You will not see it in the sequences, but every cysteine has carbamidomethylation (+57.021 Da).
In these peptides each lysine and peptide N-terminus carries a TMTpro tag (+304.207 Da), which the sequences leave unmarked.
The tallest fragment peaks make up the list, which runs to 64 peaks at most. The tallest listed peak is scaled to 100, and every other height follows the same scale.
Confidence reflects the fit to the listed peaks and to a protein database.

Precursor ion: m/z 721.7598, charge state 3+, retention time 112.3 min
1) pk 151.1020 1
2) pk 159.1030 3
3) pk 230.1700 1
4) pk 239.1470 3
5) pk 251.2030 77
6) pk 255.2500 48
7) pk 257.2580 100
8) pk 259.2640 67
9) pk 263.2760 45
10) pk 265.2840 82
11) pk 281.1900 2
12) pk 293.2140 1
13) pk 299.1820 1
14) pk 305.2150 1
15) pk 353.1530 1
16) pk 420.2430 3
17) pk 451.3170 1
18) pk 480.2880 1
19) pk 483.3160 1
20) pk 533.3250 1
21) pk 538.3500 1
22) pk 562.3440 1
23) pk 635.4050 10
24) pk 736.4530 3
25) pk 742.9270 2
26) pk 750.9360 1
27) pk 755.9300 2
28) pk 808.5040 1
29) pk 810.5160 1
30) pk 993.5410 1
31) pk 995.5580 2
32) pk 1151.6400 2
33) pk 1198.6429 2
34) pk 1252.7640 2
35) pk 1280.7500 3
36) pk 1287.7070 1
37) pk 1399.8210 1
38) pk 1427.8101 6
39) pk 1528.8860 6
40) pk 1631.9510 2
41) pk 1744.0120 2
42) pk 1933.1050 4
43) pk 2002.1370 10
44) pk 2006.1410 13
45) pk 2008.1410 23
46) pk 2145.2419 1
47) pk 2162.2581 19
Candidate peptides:
- DIKWEFTPSK (confidence 90%)
Chemical formula: C83[13C]21H162N16[15N]6O26; Calculated mass: 2162.2557 Da; Matched intensity: 8%; Neutral mass: 2162.258 Da
Peak labels:
* 305.2150 = intact tag
* 420.2430 = b1
* 451.3170 = y1
* 483.3160 = b3++
* 533.3250 = b2
* 538.3500 = y2
* 635.4050 = y3
* 736.4530 = y4
* 755.9300 = b7-H2O++
* 1198.6429 = y7
* 1280.7500 = b5
* 1399.8210 = a6
* 1427.8101 = b6
* 1528.8860 = b7
* 1744.0120 = y9

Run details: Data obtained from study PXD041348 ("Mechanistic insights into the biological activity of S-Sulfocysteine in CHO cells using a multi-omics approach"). Taxon: Cricetulus griseus. Experimental condition: run type: fraction series; strain: CHO-K1 GS; material: cells; extract: tryptic peptides, high pH reversed-phase fraction; fraction: fraction 4. Protease for the digest: trypsin. The mass spectrometer used for acquisition was timsTOF Pro.